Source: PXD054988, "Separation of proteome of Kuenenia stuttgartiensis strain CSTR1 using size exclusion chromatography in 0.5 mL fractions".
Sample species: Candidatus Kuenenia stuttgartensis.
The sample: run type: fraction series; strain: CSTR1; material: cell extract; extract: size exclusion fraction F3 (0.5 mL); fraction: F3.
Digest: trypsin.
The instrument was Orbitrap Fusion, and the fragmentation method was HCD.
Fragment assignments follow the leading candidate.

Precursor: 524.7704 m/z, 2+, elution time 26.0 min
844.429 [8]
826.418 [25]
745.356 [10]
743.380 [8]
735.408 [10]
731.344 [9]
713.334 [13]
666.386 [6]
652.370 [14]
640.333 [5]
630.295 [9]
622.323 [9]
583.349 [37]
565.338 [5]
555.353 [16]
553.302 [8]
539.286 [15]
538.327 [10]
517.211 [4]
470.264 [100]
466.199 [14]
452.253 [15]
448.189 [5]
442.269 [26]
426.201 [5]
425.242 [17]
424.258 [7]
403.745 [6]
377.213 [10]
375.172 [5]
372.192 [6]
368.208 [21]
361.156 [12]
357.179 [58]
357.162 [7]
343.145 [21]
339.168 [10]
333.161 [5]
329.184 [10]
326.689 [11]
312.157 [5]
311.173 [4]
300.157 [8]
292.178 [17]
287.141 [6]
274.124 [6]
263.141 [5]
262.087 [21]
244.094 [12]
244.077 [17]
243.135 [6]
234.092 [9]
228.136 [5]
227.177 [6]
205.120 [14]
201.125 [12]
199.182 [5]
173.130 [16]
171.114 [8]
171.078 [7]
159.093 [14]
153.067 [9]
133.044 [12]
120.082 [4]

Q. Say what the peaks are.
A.
- y2, 205.120
- y4, 466.199
- b2, 171.114
- b3, 228.136
- b4, 357.179
- b5, 470.264
- b6, 583.349
- b7, 743.380
- b8, 844.429
- y4-H2O, 448.189
- b4-H2O, 339.168
- b5-H2O, 452.253
- b6-H2O, 565.338
- b8-H2O, 826.418
- a4, 329.184
- a5, 442.269
- a6, 555.353
- internal GGE, 244.094
- internal GEL, 300.157
- internal C[Carbamidomethyl]TV-H2O, 343.145
- internal IC[Carbamidomethyl]T-H2O, 357.162
- internal C[Carbamidomethyl]TV, 361.156
- internal IC[Carbamidomethyl]T, 375.172
- immonium C(cam), 133.044

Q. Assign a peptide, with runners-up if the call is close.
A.
1) IGGELIC[Carbamidomethyl]TVS (firm)

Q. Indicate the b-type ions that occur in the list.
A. b2, b3, b4, b5, b6, b7 and b8.